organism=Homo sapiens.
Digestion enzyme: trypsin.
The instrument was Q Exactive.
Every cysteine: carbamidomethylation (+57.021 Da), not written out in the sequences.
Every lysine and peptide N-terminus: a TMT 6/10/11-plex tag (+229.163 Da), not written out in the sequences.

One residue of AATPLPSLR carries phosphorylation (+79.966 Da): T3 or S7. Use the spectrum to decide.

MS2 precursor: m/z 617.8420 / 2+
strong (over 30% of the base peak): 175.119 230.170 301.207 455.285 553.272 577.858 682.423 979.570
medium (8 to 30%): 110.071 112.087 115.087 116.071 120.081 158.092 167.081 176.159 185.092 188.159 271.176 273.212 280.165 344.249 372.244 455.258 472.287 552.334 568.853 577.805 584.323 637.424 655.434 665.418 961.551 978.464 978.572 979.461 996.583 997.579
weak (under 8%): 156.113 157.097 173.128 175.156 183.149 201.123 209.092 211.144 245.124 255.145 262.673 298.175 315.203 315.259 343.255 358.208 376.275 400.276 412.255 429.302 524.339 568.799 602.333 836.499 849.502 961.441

The modification lies on T3, hence AAT(+79.97)PLPSLR. The site that agrees with y(4)+ at 472.287 and y(6)+ at 682.423 is T3 and not S7.

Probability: 99%
Peak annotations: 112.087 is imm R-NH3, 157.097 is internal-PS-CO, 158.092 is y(1)-NH3+, 167.081 is internal-PS-H2O, 173.128 is internal-SL-CO, 175.119 is y(1)+, 183.149 is internal-PL-CO, 185.092 is internal-PS, 201.123 is internal-SL, 211.144 is internal-PL, 230.170 is whole tag, 271.176 is y(2)-NH3+, 273.212 is a(1)+, 280.165 is internal-LPS-H2O, 298.175 is internal-LPS, 301.207 is b(1)+, 344.249 is a(2)+, 358.208 is y(3)-NH3+, 372.244 is b(2)+, 455.258 is y(4)-NH3+, 455.285 is b(3)-H3PO4+, 472.287 is y(4)+, 552.334 is b(4)-H3PO4+, 568.853 is p-H3PO4++, 665.418 is b(5)-H3PO4+, 682.423 is y(6)+, 836.499 is y(8)-H3PO4+, 849.502 is b(7)-H3PO4+